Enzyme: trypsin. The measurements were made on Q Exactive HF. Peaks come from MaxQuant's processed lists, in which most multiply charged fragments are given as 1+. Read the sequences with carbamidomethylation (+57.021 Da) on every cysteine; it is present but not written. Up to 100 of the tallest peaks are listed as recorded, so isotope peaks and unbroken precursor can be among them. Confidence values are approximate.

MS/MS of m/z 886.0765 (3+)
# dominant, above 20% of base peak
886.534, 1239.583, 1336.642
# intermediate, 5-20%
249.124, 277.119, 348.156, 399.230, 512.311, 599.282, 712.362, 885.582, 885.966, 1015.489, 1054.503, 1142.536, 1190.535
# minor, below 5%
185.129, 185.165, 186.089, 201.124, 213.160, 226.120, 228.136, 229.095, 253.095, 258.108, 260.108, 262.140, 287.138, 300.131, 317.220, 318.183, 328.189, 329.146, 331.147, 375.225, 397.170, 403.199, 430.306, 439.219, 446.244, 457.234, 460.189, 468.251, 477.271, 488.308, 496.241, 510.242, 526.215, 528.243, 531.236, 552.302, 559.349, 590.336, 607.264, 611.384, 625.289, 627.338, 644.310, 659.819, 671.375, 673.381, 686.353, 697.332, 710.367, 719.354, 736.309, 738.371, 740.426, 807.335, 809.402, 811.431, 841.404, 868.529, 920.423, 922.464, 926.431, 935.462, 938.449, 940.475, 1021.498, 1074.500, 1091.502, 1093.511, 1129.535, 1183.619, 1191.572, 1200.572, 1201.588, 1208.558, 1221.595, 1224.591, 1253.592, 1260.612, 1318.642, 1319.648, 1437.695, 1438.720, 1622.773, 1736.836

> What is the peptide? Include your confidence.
{"FEAMQEALNGGATPPSDEVLAEHDK": "99%"}

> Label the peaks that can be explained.
185.129: internal AL
185.165: internal VL-CO
186.089: internal GGA
213.160: internal VL
228.136: internal LN
229.095: internal NGG
249.124: a2
253.095: internal HD
258.108: internal QE
260.108: internal MQ
262.140: y2
277.119: b2
287.138: internal GGAT
300.131: internal NGGA
329.146: internal QEA
331.147: internal AMQ
348.156: b3
397.170: internal PPSD
457.234: internal DEVL
460.189: internal EAMQ
526.215: internal PPSDE
528.243: y4
599.282: y5
607.264: b5
625.289: internal PPSDEV
659.819: y12-H2O++
712.362: y6
719.354: y13++
736.309: b6
807.335: b7
811.431: y7
920.423: b8
922.464: y8-H2O
940.475: y8
1091.502: b10
1142.536: y10
1221.595: y11-H2O
1239.583: y11
1318.642: y12-H2O
1319.648: y12-H2O iso1
1336.642: y12
1437.695: y13
1622.773: y16
1736.836: y17

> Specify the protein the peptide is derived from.
Ferritin-like domain-containing protein (SRIMR7_27815, A0ABY3Z868), residues 353 to 377.